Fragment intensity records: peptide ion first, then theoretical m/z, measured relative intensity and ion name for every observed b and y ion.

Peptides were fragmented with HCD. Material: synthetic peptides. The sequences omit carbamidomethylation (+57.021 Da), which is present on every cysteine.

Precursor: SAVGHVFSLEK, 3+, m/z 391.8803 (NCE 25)
[147.113,0.09] y1; [159.076,0.26] b2; [258.145,0.04] b3; [276.155,0.04] y2; [389.239,0.02] y3; [430.237,0.36] y7++; [452.225,0.03] b5; [458.748,0.51] y8++;
[476.271,0.06] y4; [508.282,1.00] y9++; [543.801,0.27] y10++; [623.340,0.21] y5; [722.408,0.22] y6; [859.467,0.02] y7; [916.489,0.06] y8

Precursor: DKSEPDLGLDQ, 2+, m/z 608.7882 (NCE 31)
[147.076,0.76] y1; [244.129,0.12] b2; [262.103,1.00] y2; [331.161,0.06] b3; [375.187,0.05] y3; [421.698,0.05] b8++; [432.209,0.14] y4; [460.204,0.38] b4;
[478.240,0.02] b9++; [545.293,0.08] y5; [557.257,0.05] b5; [660.320,0.02] y6; [672.284,0.17] b6; [757.373,0.38] y7; [785.368,0.20] b7; [842.389,0.26] b8;
[955.473,0.25] b9; [1070.500,0.32] b10

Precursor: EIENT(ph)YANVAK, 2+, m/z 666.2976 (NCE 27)
[147.113,0.35] y1; [218.150,0.68] y2; [243.134,0.47] b2; [317.218,0.25] y3; [372.177,0.10] b3; [431.261,0.44] y4; [480.713,0.09] y8++; [502.298,1.00] y5;
[545.234,0.21] y9++; [665.362,0.60] y6; [846.376,0.17] y7; [960.419,0.58] y8; [1089.461,0.43] y9

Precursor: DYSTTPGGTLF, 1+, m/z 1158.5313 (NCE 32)
[279.098,0.12] b2; [279.170,0.03] y2; [366.130,0.05] b3; [568.225,0.02] b5; [591.314,1.00] y6; [692.361,0.08] y7

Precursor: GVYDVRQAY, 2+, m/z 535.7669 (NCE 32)
[157.097,0.21] b2; [182.081,0.28] y1; [253.118,0.04] y2; [320.160,0.02] b3; [381.177,0.02] y3; [435.187,0.03] b4; [457.722,0.04] y7++; [534.256,0.06] b5;
[537.278,0.25] y4; [636.346,1.00] y5; [690.357,0.06] b6; [751.373,0.81] y6; [818.416,0.06] b7; [889.453,0.10] b8; [914.437,0.91] y7

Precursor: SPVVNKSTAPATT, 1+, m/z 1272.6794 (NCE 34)
[185.092,0.22] b2; [221.113,0.05] y2; [284.160,1.00] b3; [383.229,0.54] b4; [389.203,0.19] y4; [460.240,0.04] y5; [497.272,0.48] b5; [625.367,0.29] b6;
[712.399,0.32] b7; [776.415,0.15] y8; [813.446,0.16] b8; [884.484,0.41] b9; [890.458,0.11] y9; [1153.621,0.04] b12